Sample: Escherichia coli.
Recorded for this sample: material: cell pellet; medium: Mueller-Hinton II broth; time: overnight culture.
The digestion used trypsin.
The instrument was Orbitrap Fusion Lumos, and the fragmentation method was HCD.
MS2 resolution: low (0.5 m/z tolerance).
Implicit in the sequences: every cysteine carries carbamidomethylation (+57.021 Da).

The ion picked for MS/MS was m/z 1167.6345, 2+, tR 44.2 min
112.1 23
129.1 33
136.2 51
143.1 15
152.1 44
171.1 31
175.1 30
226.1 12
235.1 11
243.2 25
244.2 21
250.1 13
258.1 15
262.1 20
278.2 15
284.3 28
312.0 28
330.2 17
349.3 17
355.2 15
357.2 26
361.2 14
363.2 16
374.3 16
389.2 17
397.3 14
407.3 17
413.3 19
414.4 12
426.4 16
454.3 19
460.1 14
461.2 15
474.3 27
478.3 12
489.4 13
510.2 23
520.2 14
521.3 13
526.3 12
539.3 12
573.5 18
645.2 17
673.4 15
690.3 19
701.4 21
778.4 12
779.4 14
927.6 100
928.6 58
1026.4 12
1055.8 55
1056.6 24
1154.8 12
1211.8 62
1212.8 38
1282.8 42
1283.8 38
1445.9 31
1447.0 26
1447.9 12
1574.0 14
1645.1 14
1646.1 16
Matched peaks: 175.1 y1+ | 262.1 y2+ | 361.2 y3+ | 474.3 y4+ | 573.5 y5+ | 701.4 y6+ | 927.6 y8+ | 1055.8 y9+ | 1154.8 y10+ | 1211.8 y11+ | 1282.8 y12+ | 1445.9 y13+ | 1574.0 y14+ | 1645.1 y15+ | 171.1 b2+ | 284.3 b3+ | 413.3 b4+ | 690.3 b6+ | 510.2 b5-NH3+ | 673.4 b6-NH3+ | 143.1 a2+ | 136.2 imm Y | 928.6 y8+ iso1 | 1056.6 y9+ iso1 | 1212.8 y11+ iso1 | 1283.8 y12+ iso1 | 1447.0 y13+ iso1 | 1646.1 y15+ iso1
Proposed sequence: AVIENYAQYAGVKPEQVLVSR [90%]
Elemental formula: C105H168N28O32
Cleavages seen: 17 of 20
From protein: Histidinol-phosphate aminotransferase (hisC, Q9S5G6)
Location: 62-82
Observed mass: 2333.254 Da